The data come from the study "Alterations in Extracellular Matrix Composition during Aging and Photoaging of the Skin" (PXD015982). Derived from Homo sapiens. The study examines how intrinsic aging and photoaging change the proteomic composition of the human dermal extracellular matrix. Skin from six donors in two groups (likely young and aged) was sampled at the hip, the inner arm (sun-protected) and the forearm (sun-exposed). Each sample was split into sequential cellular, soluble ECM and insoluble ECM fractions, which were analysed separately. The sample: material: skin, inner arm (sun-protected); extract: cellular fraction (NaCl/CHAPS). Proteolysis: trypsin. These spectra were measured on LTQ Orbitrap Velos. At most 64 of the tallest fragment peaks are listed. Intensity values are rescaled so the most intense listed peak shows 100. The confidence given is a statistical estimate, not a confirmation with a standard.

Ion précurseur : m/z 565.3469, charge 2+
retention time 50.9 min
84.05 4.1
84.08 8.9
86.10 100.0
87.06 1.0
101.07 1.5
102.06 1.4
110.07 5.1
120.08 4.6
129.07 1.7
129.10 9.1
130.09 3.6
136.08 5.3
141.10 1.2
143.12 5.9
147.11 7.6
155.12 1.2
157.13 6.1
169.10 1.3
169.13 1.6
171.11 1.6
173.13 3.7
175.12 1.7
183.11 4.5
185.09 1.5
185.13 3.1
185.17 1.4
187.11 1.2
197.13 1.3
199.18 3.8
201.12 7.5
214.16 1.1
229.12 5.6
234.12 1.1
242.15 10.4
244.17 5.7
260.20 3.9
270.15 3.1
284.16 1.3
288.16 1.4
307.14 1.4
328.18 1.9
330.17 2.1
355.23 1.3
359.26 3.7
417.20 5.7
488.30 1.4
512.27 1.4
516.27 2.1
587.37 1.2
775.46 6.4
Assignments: 147.11 [y1 +K]; 260.20 [y2 +L]; 359.26 [y3 +V]; 488.30 [y4 +E]; 587.37 [y5 +V]; 775.46 [y7 +ST]; 129.07 [b2 +AG]; 242.15 [b3 +I]; 355.23 [b4 +I]; 129.10 [y1-18]; 130.09 [y1-17]; 101.07 [a2]; 214.16 [a3]; 143.12 [GI-28 internal]; 171.11 [GI internal]; 173.13 [IS-28 internal]; 183.11 [IS-18 internal]; 201.12 [IS internal]; 229.12 [VE internal]; 270.15 [STV-18 internal]; 288.16 [STV internal]; 328.18 [VEV internal]; 330.17 [TVE internal]; 417.20 [STVE internal]; 84.05 [imm(E-18)]; 84.08 [imm(K-17)]; 86.10 [imm(L/I)]; 102.06 [imm(E)]
Peptide: AGIISTVEVLK
Certainty: confident, 99%
Could also be: none
Modifications: none
Monoisotopic mass: 1128.6754 Da
Error: +3.4 ppm
Intensity explained: 79%
Cleavages seen: 8 of 10
Measured neutral mass: 1128.679 Da